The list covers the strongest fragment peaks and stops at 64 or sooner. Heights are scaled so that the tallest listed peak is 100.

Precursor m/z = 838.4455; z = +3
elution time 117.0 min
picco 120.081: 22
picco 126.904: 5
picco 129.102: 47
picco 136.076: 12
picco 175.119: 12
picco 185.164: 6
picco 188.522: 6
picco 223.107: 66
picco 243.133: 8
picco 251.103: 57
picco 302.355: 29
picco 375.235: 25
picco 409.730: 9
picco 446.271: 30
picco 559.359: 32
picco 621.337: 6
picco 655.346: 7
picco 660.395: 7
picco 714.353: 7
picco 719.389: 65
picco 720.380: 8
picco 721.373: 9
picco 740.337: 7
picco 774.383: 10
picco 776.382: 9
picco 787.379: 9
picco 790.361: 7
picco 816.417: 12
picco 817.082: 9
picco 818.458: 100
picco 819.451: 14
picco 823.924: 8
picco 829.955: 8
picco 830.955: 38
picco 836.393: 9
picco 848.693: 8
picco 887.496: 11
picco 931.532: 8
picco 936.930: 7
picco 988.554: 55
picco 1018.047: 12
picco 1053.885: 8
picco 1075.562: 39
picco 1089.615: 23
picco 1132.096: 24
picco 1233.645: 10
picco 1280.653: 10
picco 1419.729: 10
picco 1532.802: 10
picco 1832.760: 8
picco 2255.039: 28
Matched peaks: 120.081 -> F immonium, 136.076 -> Y immonium, 175.119 -> y1, 223.107 -> a2, 251.103 -> b2, 375.235 -> y3, 409.730 -> y7++, 446.271 -> y4, 559.359 -> y5, 719.389 -> y6, 740.337 -> b6, 818.458 -> y7, 830.955 -> y16++, 836.393 -> b7-NH3, 887.496 -> y17++, 931.532 -> y8, 988.554 -> y9, 1018.047 -> y19++, 1075.562 -> y20++, 1089.615 -> y10, 1132.096 -> y21++, 1233.645 -> y12, 1280.653 -> b11, 1419.729 -> y14, 1532.802 -> y15
Peptide call: SYLDNFIKIGEGSTGIVC[Carbamidomethyl]IATVR (probable)
Monoisotopic mass: 2512.2996 Da
Share of listed intensity explained: 71%
Taxon: Homo sapiens

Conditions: Sample species: Homo sapiens. Protease used: trypsin. The fragments were produced by HCD.